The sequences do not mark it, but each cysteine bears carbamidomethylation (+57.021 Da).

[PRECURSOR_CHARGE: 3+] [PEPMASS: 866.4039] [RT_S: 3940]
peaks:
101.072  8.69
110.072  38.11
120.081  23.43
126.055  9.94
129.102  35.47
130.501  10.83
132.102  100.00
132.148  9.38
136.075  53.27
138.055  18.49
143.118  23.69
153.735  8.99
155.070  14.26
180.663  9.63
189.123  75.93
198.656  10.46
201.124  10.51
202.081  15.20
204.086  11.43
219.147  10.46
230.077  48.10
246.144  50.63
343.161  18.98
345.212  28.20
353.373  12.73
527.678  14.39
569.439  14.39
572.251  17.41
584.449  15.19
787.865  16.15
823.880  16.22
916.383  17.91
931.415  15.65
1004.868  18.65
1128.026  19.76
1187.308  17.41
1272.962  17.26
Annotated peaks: 101.072 (imm Q), 110.072 (imm H), 120.081 (imm F), 132.102 (y1), 136.075 (imm Y), 189.123 (y2), 201.124 (internal SL), 202.081 (a2), 230.077 (b2), 246.144 (y3), 343.161 (b3), 345.212 (y4), 572.251 (b10-NH3++), 1128.026 (y19++)
Best match: NDLEDKNSPFYYDWHSLQVGGL
Conf.: 90%
Mods: none
Elemental formula: C118H165N29O38
Monoisotopic mass: 2596.1870 Da
Error: +1.1 ppm
Share of listed intensity explained: 59%
Bonds covered: 6 of 21
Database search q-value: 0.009
From protein: FXYD domain-containing ion transport regulator 3 (FXYD3, Q14802)
Location: 21-42
Precursor neutral mass: 2596.190 Da
Order taken from the database: N1-D2, E4-Q18

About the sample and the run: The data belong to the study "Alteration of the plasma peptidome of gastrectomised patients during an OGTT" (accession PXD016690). This one is from Homo sapiens. No protease was used to prepare these peptides. Spectra from Q Exactive.